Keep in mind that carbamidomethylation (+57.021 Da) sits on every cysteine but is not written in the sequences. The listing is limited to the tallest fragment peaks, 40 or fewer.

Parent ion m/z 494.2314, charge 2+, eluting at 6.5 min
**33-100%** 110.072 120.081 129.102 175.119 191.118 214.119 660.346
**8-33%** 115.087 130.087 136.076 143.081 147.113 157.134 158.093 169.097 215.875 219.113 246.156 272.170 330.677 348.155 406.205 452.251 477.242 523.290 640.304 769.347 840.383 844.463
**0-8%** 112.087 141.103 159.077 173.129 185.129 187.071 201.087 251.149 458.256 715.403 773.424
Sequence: FAEYASSGR
Reliability: 99%
Lower-ranked matches: none close
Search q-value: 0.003
Protein: NAD-dependent epimerase/dehydratase domain-containing protein (LOC100829026, I1H2M6)
Organism: Brachypodium distachyon
Neutral mass: 986.448 Da
Order not fixed by the main ion series: S6-G8
Fragment annotation: 112.087 is imm. R-NH3, 120.081 is imm. F, 136.076 is imm. Y, 158.093 is y1-NH3, 159.077 is internal AS, 175.119 is y1, 191.118 is a2, 201.087 is internal AE, 219.113 is b2, 348.155 is b3, 406.205 is y4, 477.242 is y5, 640.304 is y6, 769.347 is y7, 840.383 is y8

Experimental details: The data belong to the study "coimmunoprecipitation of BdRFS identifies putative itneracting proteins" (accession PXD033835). The sample material stems from Brachypodium distachyon. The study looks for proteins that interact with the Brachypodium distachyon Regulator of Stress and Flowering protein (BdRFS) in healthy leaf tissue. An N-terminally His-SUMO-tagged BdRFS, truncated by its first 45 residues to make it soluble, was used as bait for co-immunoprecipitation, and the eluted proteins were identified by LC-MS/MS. Co-IP eluates run briefly on 12.5% SDS-PAGE, excised as single band, reduced, alkylated, in-gel trypsin digested; nanoLC on C18 PepMap 25 cm, 30 min gradient; Q Exactive HF-X top-15 DDA with HCD. Conditions of this sample: material: leaf; health: healthy; extract: co-immunoprecipitation eluate, in-gel trypsin digest. Digested with trypsin. Fragmentation was done with HCD.